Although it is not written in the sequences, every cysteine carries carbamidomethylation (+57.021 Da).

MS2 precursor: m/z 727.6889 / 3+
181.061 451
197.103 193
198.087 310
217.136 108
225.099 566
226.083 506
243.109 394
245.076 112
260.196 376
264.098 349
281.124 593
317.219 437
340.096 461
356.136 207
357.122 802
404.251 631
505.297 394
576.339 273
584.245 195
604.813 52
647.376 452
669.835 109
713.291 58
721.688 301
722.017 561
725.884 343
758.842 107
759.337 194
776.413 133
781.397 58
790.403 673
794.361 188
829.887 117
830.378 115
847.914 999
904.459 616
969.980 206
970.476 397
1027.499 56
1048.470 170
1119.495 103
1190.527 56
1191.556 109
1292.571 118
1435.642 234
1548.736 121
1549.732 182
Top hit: QNMLDEIEREFEAATSGLK (99%)
Precursor error: +1.3 ppm | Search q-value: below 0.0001 | Neutral mass: 2180.045 Da | Residues the ladder does not order: Q1-N2, I7-E8, R9-F11, L18-K19
Explained peaks: 260.196: y2, 317.219: y3, 404.251: y4, 505.297: y5, 576.339: y6, 647.376: y7, 776.413: y8, 604.813: y11(2+), 725.884: y13(2+), 790.403: y14(2+), 847.914: y15(2+), 904.459: y16(2+), 969.980: y17(2+), 243.109: b2, 781.397: y14-H2O(2+), 225.099: b2-H2O, 226.083: b2-NH3, 356.136: b3-H2O, 357.122: b3-NH3, 584.245: b5-H2O, 713.291: b6-H2O, 758.842: b12-H2O(2+), 759.337: b12-NH3(2+), 794.361: b13-H2O(2+), 829.887: b14-H2O(2+), 830.378: b14-NH3(2+), 721.688: parent-H2O(3+), 722.017: parent-NH3(3+), 245.076: internal DE, 970.476: y17(2+) iso1

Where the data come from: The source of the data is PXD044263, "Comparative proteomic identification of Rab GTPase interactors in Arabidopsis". organism=Arabidopsis thaliana. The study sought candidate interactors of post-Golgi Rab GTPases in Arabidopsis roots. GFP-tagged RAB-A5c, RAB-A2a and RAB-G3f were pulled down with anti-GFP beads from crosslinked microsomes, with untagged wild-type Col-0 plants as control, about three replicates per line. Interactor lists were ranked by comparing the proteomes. Experimental condition: strain: Col-0; material: roots; treatment: naphthyl acetic acid; dose: 5 µM; time: 3 days after treatment (17 days growth); medium: 0.3x Murashige and Skoog, 1% sucrose, liquid; extract: anti-GFP co-immunoprecipitation of crosslinked microsomes. Enzymatic digestion was performed using trypsin. Instrument = Q Exactive.